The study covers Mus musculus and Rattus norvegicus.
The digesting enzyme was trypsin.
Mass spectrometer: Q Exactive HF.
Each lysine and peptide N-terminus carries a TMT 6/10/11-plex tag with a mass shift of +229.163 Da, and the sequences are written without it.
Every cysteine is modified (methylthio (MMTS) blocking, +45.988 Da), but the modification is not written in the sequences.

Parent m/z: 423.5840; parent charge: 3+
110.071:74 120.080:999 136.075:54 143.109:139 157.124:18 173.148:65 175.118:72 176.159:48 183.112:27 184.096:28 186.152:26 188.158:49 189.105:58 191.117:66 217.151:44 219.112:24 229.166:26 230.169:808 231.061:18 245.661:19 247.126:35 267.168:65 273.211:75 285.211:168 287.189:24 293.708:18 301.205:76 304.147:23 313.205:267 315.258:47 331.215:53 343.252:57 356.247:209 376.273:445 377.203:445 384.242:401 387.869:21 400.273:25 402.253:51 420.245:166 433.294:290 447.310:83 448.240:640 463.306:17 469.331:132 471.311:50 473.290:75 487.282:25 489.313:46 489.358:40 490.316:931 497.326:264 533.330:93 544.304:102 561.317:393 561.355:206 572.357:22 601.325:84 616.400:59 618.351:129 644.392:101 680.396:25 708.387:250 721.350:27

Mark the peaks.
376.27 -> y1; 433.29 -> y2; 217.15 -> y2++; 490.32 -> y3; 245.66 -> y3++; 561.36 -> y4; 377.20 -> b1; 448.24 -> b2; 708.39 -> b4; 473.29 -> y3-NH3; 384.24 -> b2-CH4SO; 497.33 -> b3-CH4SO; 644.39 -> b4-CH4SO; 420.25 -> a2; 533.33 -> a3; 680.40 -> a4; 402.25 -> p-CH4SO+++; 191.12 -> internal-FA-CO; 219.11 -> internal-FA; 120.08 -> imm. F; 230.17 -> whole tag

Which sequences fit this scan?
M(ox)ALFAGGK, high

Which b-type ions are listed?
b1, b2 and b4.

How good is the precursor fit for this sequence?
Calculated m/z: 423.5861; error: -4.9 ppm.